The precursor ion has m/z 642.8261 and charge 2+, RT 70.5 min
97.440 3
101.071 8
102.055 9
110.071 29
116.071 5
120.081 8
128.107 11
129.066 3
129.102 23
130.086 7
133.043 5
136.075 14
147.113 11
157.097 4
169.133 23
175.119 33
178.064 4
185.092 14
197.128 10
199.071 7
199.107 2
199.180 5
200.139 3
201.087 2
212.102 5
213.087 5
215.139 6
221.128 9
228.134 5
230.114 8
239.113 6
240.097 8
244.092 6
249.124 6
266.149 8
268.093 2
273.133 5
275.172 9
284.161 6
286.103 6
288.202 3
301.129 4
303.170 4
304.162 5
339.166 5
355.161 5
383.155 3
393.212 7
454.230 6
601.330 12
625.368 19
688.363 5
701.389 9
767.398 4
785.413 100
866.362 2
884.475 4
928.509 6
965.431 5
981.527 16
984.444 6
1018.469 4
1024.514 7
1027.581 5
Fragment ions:
| m/z | ion |
|---|---|
| 102.06 | a1 |
| 175.12 | y1 |
| 199.07 | b2-H2O |
| 266.15 | internal SPV-H2O |
| 284.16 | internal SPV |
| 286.10 | b3-H2O |
| 383.16 | b4-H2O |
| 393.21 | y7 2+ |
| 601.33 | y5 |
| 688.36 | y6 |
| 767.40 | y7-H2O |
| 785.41 | y7 |
| 884.48 | y8 |
| 981.53 | y9 |
Best hit: ESSPVPSPTLDR
Conf.: 0.99
Modifications: none
Chemical formula: C54H89N15O21
Precursor error: +1.5 ppm
Explained intensity: 37%
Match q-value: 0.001
Protein's organism: Mus musculus
Order not fixed by the main ion series: E1-S3, P8-D11

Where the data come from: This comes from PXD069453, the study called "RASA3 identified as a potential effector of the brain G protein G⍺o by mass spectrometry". Taxonomy: Mus musculus. Sample conditions: material: whole brain lysate immunoprecipitate; treatment: anti-Gαo IP, GDP; dose: 100 µM nucleotide; extract: gel plug in-gel tryptic digest. The peptides result from digestion with trypsin. Note that the instrument was Q Exactive Plus.